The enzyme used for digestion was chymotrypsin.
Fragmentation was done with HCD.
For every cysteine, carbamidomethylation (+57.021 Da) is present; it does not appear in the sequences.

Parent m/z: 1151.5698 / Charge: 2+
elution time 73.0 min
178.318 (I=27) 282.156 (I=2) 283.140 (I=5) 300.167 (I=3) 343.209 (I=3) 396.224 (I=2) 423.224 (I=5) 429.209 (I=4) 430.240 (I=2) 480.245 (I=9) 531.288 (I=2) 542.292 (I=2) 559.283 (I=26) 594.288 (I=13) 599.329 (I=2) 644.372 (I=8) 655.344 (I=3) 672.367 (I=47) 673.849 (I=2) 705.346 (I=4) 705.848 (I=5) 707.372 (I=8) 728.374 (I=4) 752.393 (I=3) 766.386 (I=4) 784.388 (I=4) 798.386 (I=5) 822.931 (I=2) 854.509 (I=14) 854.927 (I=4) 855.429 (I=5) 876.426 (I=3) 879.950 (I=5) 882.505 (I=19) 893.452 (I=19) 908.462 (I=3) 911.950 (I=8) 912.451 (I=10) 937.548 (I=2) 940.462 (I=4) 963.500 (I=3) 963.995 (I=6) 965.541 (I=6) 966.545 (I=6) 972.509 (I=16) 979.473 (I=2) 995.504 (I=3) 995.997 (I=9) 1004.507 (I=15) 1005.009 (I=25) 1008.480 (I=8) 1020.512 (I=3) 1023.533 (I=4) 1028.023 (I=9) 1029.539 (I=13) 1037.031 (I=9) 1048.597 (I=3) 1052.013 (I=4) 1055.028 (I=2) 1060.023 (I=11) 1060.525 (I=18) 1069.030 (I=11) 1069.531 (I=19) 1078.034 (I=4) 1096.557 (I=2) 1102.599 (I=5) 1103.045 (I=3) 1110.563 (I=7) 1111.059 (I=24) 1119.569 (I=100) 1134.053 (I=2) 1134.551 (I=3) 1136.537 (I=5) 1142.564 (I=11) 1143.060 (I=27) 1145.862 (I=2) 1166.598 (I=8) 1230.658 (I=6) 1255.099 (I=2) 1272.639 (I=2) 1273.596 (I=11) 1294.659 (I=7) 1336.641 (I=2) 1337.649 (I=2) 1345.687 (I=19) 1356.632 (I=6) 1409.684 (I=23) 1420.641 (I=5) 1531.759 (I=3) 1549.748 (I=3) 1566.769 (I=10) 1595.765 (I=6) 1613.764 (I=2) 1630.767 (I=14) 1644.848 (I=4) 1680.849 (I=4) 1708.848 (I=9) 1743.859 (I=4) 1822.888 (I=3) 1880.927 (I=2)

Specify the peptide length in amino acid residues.
19 amino acid residues.

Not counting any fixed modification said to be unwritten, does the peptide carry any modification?
Yes, the peptide is modified: oxidation on M9.

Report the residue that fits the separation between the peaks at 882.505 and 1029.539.
Observed difference: 147.034. Matching residue: methionine (M) with oxidation. Residue mass: 147.035.

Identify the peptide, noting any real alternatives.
{"RSVSELPIM(ox)HQDWLNGKEF": "confident"}

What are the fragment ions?
  300.167 int NGK
  343.209 b3
  423.224 y3
  429.209 int NGKE
  430.240 b4
  480.245 y4
  531.288 a5
  559.283 b5
  594.288 y5
  644.372 a6
  655.344 b6-NH3
  672.367 b6
  705.346 b12²⁺
  705.848 b12²⁺+i
  707.372 y6
  752.393 b7-NH3
  798.386 b13²⁺
  854.509 a8
  854.927 b14²⁺
  855.429 b14²⁺+i
  876.426 y7-NH3
  882.505 b8
  893.452 y7
  911.950 b15²⁺
  912.451 b15²⁺+i
  940.462 b16²⁺
  965.541 b9-CH4SO
  966.545 b9-CH4SO+i
  995.504 b17-H2O²⁺
  995.997 b17-NH3²⁺
  1004.507 b17²⁺
  1005.009 b17²⁺+i
  1008.480 y8
  1029.539 b9
  1060.023 b18-H2O²⁺
  1060.525 b18-NH3²⁺
  1069.030 b18²⁺
  1069.531 b18²⁺+i
  1102.599 b10-CH4SO
  1119.569 p-CH4SO²⁺
  1136.537 y9
  1142.564 p-H2O²⁺
  1143.060 p-NH3²⁺
  1166.598 b10
  1230.658 b11-CH4SO
  1273.596 y10
  1294.659 b11
  1345.687 b12-CH4SO
  1356.632 y11-CH4SO
  1409.684 b12
  1420.641 y11
  1531.759 b13-CH4SO
  1566.769 y13-CH4SO
  1595.765 b13
  1630.767 y13
  1644.848 b14-CH4SO
  1680.849 a14
  1708.848 b14
  1743.859 y14
  1822.888 b15